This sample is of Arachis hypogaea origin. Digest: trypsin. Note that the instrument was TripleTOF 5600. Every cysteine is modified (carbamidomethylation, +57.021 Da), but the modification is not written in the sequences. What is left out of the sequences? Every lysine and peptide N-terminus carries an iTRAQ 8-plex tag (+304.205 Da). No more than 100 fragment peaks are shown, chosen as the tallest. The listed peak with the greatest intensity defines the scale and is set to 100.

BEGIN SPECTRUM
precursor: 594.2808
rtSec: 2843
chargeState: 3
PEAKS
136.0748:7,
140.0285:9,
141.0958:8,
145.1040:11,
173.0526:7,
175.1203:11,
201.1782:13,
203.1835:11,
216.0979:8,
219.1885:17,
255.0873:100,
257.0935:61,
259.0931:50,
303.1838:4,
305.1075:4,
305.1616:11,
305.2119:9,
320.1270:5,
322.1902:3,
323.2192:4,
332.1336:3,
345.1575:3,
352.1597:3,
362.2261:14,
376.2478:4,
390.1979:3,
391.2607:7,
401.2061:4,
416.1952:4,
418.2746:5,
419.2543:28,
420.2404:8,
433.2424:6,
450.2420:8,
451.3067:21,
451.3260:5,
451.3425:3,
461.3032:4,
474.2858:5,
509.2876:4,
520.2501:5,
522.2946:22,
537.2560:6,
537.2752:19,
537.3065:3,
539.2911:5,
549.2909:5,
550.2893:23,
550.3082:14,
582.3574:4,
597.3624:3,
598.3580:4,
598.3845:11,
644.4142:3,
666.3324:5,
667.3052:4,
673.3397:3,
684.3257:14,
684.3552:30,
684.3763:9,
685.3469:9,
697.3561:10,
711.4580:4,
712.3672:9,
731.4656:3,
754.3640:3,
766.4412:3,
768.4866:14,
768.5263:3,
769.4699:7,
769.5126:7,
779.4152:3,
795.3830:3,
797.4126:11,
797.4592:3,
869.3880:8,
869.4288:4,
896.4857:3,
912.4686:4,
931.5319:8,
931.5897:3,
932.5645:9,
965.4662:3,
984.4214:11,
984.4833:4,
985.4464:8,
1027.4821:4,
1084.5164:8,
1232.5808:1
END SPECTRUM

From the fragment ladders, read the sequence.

Precursor m/z 594.2808, charge 3+, neutral mass 1779.821 Da.

y series | from C-terminus | start H2O + H+ (19.018):
y1 175.1203: +156.1025 = R
y2 322.1902: +147.0699 = F
y3 450.2420: +128.0518 = Q
y4 537.2752: +87.0332 = S
y5 684.3552: +147.0800 = F
y7 912.4686: +228.1134 = possibly D + L/I, or E + V (order not shown)
y8 1027.4821: +115.0135 = D
y9 1084.5164: +57.0343 = G
What is left from the last y ion to MH+: 696.31 = an unassigned stretch

b ladder, read from the N-terminal end, beginning with a proton (1.007):
b1 362.2261: +361.2188 = G with the terminal +304.21
b2 419.2543: +57.0282 = G
b3 550.2893: +131.0350 = M
b4 697.3561: +147.0668 = F
b5 754.3640: +57.0079 = G
b7 984.4214: +230.0574 = tentatively D + D

Given the precursor mass, the b ion at 984.4214 and the y ion at 912.4686 break bonds that are 115.05 apart: D
Given the precursor mass, the b ion at 984.4214 and the y ion at 684.3552 break bonds that are 113.06 apart: L/I

So the match is GGMFGDDIFSQFR, and its mass works out to 1779.856 Da. The mass differences alone cannot distinguish L from I.

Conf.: 99%
Annotated peaks:
175.1203	y1
322.1902	y2
450.2420	y3
537.2752	y4
684.3552	y5
797.4126	y6
912.4686	y7
1027.4821	y8
1084.5164	y9
362.2261	b1
419.2543	b2
550.2893	b3
697.3561	b4
754.3640	b5
869.4288	b6
984.4214	b7
305.1616	y2-17
520.2501	y4-17
666.3324	y5-18
667.3052	y5-17
779.4152	y6-18
391.2607	a2
522.2946	a3
320.1270	internal-FGD
305.2119	tag ion
685.3469	y5 M+1